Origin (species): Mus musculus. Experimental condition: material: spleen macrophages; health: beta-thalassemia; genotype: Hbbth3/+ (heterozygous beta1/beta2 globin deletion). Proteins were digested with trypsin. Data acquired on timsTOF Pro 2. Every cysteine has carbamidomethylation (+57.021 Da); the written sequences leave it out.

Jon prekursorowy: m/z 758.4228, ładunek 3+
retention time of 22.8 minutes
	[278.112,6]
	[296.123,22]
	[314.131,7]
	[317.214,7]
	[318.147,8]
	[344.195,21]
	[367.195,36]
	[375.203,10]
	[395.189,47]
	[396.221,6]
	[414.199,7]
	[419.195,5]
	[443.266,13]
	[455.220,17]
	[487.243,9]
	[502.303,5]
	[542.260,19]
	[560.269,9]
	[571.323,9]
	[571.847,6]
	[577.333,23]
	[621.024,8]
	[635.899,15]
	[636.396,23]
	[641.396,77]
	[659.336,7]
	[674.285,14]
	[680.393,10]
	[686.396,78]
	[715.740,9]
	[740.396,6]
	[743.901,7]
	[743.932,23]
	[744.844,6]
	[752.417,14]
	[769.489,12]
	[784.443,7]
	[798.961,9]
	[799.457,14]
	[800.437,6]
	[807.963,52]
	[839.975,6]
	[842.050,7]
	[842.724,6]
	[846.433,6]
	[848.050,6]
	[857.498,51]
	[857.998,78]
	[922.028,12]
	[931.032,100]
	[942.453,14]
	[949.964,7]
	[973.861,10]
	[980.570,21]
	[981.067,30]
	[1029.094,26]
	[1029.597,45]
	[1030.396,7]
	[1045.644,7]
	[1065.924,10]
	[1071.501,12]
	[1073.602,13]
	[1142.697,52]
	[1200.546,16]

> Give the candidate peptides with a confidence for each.
ESPVFVQTDKPIYKPGQIVK
Posterior probability: 99%
Close rivals: n/a

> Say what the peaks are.
296.12: b3-18; 314.13: b3; 344.20: internal-PVF; 375.20: internal-FVQ; 395.19: b4-18; 396.22: internal-PGQI; 443.27: internal-PVFV; 502.30: internal-KPIY; 542.26: b5-18; 560.27: b5; 571.32: internal-PVFVQ; 571.85: y10(2+); 635.90: y11(2+); 641.40: y6; 659.34: b6; 686.40: y18(3+); 743.93: y13(2+); 752.42: precursor-18(3+); 769.49: y7; 798.96: y14-18(2+); 799.46: y14-17(2+); 807.96: y14(2+); 857.50: y15(2+); 858.00: y15(2+) iso1; 922.03: y16-18(2+); 931.03: y16(2+); 980.57: y17(2+); 981.07: y17(2+) iso1; 1029.09: y18(2+); 1029.60: y18(2+) iso1; 1045.64: y9; 1142.70: y10